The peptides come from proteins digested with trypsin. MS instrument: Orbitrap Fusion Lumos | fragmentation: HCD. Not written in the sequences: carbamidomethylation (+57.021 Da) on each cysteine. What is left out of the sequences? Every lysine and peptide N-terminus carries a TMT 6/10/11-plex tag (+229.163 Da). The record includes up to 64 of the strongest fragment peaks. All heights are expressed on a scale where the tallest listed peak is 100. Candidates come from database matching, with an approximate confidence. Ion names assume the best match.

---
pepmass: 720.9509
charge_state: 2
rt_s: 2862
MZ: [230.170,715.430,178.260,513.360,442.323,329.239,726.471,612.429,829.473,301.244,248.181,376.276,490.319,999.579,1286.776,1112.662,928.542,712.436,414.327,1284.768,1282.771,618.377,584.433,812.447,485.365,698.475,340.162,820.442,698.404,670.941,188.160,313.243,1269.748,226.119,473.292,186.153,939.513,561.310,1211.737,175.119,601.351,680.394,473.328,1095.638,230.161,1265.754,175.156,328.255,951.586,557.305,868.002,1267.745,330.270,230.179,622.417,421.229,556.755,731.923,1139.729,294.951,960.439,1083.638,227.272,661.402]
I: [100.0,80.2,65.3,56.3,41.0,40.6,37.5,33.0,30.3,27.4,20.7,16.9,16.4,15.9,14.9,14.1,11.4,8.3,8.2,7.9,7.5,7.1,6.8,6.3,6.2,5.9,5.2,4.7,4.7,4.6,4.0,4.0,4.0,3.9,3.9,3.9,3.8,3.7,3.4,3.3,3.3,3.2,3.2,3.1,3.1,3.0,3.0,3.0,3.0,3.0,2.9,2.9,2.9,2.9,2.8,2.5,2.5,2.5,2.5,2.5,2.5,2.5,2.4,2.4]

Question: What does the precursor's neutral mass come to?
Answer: 1439.887 Da, found by subtracting 1.00728 from the m/z and multiplying the difference by 2.

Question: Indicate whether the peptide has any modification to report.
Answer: None.

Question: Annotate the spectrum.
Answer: y(1) +K 376.276; y(2) +N 490.319; y(3) +Q 618.377; y(4) +P 715.430; y(5) +N 829.473; y(6) +V 928.542; y(7) +A 999.579; y(8) +L 1112.662; b(1) +V 329.239; b(2) +L 442.323; b(3) +A 513.360; b(4) +V 612.429; b(5) +N 726.471; b(7) +PQ 951.586; y(2)-NH3 473.292; y(3)-NH3 601.351; y(4)-NH3 698.404; y(5)-NH3 812.447; y(8)-NH3 1095.638; a(1) 301.244; a(2) 414.327; a(3) 485.365; a(4) 584.433; a(5) 698.475; precursor-NH3^2+ 712.436; int. PQ 226.119; int. NPQ 340.162; tag ion 230.170

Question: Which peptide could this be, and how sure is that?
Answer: VLAVNPQNK
Probability correct: 99%

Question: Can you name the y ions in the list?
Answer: y1, y2, y3, y4, y5, y6, y7 and y8.

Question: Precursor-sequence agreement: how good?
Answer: The calculated m/z is 720.9506, so the error is +0.5 ppm.

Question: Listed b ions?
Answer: b1, b2, b3, b4, b5 and b7.

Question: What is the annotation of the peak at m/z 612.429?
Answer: m/z 612.429 is identified as b(4), representing the first 4 residues (VLAV), charge 1+.